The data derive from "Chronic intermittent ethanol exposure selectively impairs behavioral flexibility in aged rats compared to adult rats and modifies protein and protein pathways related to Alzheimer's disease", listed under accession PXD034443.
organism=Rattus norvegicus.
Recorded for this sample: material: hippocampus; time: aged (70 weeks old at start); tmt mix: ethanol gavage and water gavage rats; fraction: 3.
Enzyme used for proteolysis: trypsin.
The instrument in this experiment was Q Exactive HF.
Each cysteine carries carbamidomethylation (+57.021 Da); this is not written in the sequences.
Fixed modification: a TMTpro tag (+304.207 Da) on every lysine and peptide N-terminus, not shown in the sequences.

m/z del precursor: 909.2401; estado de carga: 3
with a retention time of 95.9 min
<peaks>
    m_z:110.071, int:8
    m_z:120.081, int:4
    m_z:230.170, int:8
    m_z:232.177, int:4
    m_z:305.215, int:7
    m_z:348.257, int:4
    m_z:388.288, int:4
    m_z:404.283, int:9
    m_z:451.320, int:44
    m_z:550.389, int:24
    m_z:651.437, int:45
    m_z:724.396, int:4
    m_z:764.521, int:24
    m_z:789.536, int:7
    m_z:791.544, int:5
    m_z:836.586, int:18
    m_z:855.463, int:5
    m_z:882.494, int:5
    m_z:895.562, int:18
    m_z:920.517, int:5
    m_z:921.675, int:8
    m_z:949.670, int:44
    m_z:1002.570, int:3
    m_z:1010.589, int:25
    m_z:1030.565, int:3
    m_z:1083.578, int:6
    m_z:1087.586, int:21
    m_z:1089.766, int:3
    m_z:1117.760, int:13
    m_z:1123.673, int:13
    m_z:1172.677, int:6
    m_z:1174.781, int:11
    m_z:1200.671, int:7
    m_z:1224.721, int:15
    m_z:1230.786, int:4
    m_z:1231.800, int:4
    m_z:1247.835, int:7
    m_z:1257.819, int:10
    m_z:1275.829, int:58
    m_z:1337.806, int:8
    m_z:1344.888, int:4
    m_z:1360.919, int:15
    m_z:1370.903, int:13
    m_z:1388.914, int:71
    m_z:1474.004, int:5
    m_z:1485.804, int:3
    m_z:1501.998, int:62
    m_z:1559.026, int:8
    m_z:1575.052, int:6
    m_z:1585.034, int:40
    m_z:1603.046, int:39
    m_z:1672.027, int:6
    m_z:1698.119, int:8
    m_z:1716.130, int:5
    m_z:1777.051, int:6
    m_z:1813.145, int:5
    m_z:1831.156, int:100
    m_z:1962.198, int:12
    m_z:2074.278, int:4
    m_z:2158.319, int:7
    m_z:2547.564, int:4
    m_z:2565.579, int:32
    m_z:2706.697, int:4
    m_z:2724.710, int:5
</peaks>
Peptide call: VKIPAGTILTLDMLTVK
ID confidence: high, 99%
Other possibilities: none found
Elemental formula: C107[13C]21H224N22[15N]6O32S | Calculated mass: 2724.7009 Da | Precursor neutral mass: 2724.698 Da | Residues whose order the peaks leave open: P4-A5
Ion assignments: intact tag (305.22) | b1 (404.28) | y1 (451.32) | y2 (550.39) | y3 (651.44) | y4 (764.52) | b2 (836.59) | y5 (895.56) | a3 (921.68) | b3 (949.67) | y6 (1010.59) | a5 (1089.77) | b5 (1117.76) | y7 (1123.67) | b6 (1174.78) | y8 (1224.72) | a7 (1247.84) | b7-H2O (1257.82) | b7 (1275.83) | y9 (1337.81) | a8 (1360.92) | b8-H2O (1370.90) | b8 (1388.91) | a9 (1474.00) | b9 (1502.00) | a10 (1575.05) | b10-H2O (1585.03) | b10 (1603.05) | b11-H2O (1698.12) | b11 (1716.13) | y14 (1777.05) | b12-H2O (1813.15) | b12 (1831.16) | b13 (1962.20) | b15-H2O (2158.32)